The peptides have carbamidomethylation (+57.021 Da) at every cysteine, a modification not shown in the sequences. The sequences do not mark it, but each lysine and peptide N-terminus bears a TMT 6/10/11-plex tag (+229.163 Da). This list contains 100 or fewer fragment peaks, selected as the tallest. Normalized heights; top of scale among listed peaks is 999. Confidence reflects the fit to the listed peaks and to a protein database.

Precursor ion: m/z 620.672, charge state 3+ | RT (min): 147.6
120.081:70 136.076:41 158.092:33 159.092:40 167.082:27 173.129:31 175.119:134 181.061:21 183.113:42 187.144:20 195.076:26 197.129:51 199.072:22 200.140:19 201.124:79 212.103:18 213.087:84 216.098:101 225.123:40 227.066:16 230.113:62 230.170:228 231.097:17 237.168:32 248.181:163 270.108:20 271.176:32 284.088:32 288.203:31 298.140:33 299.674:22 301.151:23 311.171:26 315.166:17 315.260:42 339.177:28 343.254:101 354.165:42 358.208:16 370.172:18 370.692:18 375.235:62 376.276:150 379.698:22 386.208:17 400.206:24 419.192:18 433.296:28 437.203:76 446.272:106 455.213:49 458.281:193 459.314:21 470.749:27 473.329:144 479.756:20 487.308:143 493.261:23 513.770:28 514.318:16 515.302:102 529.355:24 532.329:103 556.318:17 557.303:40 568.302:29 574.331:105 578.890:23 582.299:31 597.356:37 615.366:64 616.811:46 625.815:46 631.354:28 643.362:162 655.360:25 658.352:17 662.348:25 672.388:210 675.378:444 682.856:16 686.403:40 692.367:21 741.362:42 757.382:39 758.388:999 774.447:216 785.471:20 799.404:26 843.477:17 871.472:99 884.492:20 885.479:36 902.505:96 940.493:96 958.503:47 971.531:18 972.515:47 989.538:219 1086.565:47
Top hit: IDGQDISQVTQASLR
Assignment confidence: firm
Next best: n/a
Modified residues: only the fixed ones; Elemental formula: C75[13C]4H135N22[15N]O28; Matched intensity: 65%; Bond coverage: 14 of 14; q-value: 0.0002; Protein: ATP-binding cassette sub-family B member 6 (ABCB6, Q9NP58); Protein's organism: Homo sapiens; Neutral mass: 1858.994 Da; Order taken from the database: none
Peak assignments: {"y1": 175.119, "y2": 288.203, "y3": 375.235, "y4": 446.272, "y5": 574.331, "y6": 675.378, "y7": 774.447, "y8": 902.505, "y9": 989.538, "b1": 343.254, "b2": 458.281, "b3": 515.302, "b4": 643.362, "b5": 758.388, "b6": 871.472, "b7": 958.503, "b8": 1086.565, "y1-NH3": 158.092, "y2-NH3": 271.176, "y3-NH3": 358.208, "y5-H2O": 556.318, "y5-NH3": 557.303, "y6-NH3": 658.352, "y8-H2O": 884.492, "y8-NH3": 885.479, "y9-H2O": 971.531, "y9-NH3": 972.515, "b5-NH3": 741.362, "b7-H2O": 940.493, "a1": 315.260, "a3": 487.308, "a4": 615.366, "a6": 843.477, "internal IS-CO": 173.129, "internal IS-H2O": 183.113, "internal IS": 201.124, "internal TQ-H2O": 212.103, "internal SQ": 216.098, "internal TQ": 230.113, "internal TQA": 301.151, "internal SQV": 315.166, "whole tag": 230.170}

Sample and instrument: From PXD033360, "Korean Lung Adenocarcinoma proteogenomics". Sample from Homo sapiens. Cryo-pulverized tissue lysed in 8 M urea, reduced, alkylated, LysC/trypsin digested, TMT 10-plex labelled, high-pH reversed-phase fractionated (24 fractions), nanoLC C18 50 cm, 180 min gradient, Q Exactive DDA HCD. Conditions of this sample: material: lung tissue; clinical group: never-smoker lung adenocarcinoma without EGFR or ALK alteration; extract: tryptic peptides, high-pH reversed-phase fraction, global proteome; fraction: 10. The proteins underwent trypsin digestion. The measurements used Q Exactive as the mass spectrometer and HCD for fragmentation.